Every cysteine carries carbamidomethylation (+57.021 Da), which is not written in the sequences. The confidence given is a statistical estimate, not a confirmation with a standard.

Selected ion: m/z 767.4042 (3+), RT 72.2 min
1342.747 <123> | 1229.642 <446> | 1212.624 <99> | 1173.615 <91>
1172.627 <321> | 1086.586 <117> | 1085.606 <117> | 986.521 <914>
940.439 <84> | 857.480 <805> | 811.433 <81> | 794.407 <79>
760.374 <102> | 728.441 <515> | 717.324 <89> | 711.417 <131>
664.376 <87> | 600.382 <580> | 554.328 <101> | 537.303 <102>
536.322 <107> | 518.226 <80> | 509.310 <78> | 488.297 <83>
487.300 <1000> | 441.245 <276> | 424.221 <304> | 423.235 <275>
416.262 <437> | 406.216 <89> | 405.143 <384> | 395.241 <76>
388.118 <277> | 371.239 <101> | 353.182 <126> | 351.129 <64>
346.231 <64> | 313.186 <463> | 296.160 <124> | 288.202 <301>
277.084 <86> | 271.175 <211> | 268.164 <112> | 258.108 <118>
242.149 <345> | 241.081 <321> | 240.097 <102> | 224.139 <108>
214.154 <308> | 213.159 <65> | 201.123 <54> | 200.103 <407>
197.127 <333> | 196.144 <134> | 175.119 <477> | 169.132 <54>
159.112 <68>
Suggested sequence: QLAQIQEM[Oxidation]IGSVEEQLAQLR, 0.99
Modifications: oxidation on M8; Chemical formula: C97H166N28O34S; Monoisotopic mass: 2299.1842 Da; Mass error: +2.9 ppm; Matched intensity: 82%; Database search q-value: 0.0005; Source protein: Keratin, type I cytoskeletal 14 (KRT14, P02533); Species: Homo sapiens; Cleavage: one end was not made by the enzyme; Residues the ladder does not order: Q6-E7
Fragment matches: 175.119 [y1], 288.202 [y2], 416.262 [y3], 487.300 [y4], 600.382 [y5], 728.441 [y6], 857.480 [y7], 986.521 [y8], 1085.606 [y9], 1172.627 [y10], 1229.642 [y11], 1342.747 [y12], 1086.586 [y19(2+)], 242.149 [b2], 313.186 [b3], 441.245 [b4], 554.328 [b5], 811.433 [b7], 271.175 [y2-NH3], 711.417 [y6-NH3], 1212.624 [y11-NH3], 224.139 [b2-H2O], 296.160 [b3-NH3], 423.235 [b4-H2O], 424.221 [b4-NH3], 536.322 [b5-H2O], 537.303 [b5-NH3], 664.376 [b6-H2O], 794.407 [b7-NH3], 940.439 [b8-H2O], 214.154 [a2], 200.103 [internal-AQ], 240.097 [internal-QE-H2O], 258.108 [internal-QE], 277.084 [internal-EM[Oxidation]], 405.143 [internal-QEM[Oxidation]], 518.226 [internal-IQEM[Oxidation]]

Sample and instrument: Species sampled: Homo sapiens. Recorded for this sample: material: skin, hip. The peptides result from digestion with trypsin. Note that the instrument was LTQ Orbitrap Velos.